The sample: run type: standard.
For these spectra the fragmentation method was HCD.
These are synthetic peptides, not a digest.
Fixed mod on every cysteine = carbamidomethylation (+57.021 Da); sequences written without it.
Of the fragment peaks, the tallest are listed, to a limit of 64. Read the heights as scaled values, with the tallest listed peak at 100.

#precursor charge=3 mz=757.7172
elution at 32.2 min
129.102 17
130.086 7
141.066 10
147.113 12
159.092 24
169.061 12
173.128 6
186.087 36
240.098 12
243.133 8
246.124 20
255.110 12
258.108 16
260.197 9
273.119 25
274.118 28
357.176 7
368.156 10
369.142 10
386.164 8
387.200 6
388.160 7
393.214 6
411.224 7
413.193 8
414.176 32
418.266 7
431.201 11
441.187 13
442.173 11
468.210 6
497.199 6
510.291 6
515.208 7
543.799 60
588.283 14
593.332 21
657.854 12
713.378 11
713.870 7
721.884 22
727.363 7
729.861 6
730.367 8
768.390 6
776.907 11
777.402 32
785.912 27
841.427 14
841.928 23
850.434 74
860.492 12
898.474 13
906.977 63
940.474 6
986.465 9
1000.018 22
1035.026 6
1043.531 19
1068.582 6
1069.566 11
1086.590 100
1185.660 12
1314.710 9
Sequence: ANSWLEQQEVPEGRTQGTLK
Reliability: 99%
Close rivals: none
Mods: none | Elemental formula: C97H155N29O34 | Calculated monoisotopic mass: 2270.1291 Da | Share of listed intensity explained: 82% | Bond coverage: 13 of 19 | Order not shown by the fragments: A1-N2, P11-E12, G13-Q16, G17-T18
Ion assignments:
129.102 17 y1-H2O
130.086 7 y1-NH3
141.066 10 unknown
147.113 12 y1
159.092 24 imm(W)
169.061 12 b2-NH3
173.128 6 unknown
186.087 36 b2
240.098 12 internal EQ-H2O
243.133 8 internal LE
246.124 20 internal SW-CO
255.110 12 b3-H2O
258.108 16 internal EQ
260.197 9 y2
273.119 25 b3
274.118 28 internal SW
357.176 7 internal QEV
368.156 10 internal EQQ-H2O
369.142 10 unknown
386.164 8 internal EQQ
387.200 6 internal SWL
388.160 7 internal NSW
393.214 6 unknown
411.224 7 unknown
413.193 8 unknown
414.176 32 unknown
418.266 7 y4
431.201 11 unknown
441.187 13 b4-H2O
442.173 11 b4-NH3
468.210 6 unknown
497.199 6 unknown
510.291 6 unknown
515.208 7 internal EQQE
543.799 60 y10++
588.283 14 unknown
593.332 21 y11++
657.854 12 y12++
713.378 11 unknown
713.870 7 unknown
721.884 22 y13++
727.363 7 unknown
729.861 6 unknown
730.367 8 unknown
768.390 6 unknown
776.907 11 y14-H2O++
777.402 32 y14-NH3++
785.912 27 y14++
841.427 14 y15-H2O++
841.928 23 y15-NH3++
850.434 74 y15++
860.492 12 y8
898.474 13 unknown
906.977 63 y16++
940.474 6 unknown
986.465 9 unknown
1000.018 22 y17++
1035.026 6 y18-NH3++
1043.531 19 y18++
1068.582 6 y10-H2O
1069.566 11 y10-NH3
1086.590 100 y10
1185.660 12 y11
1314.710 9 y12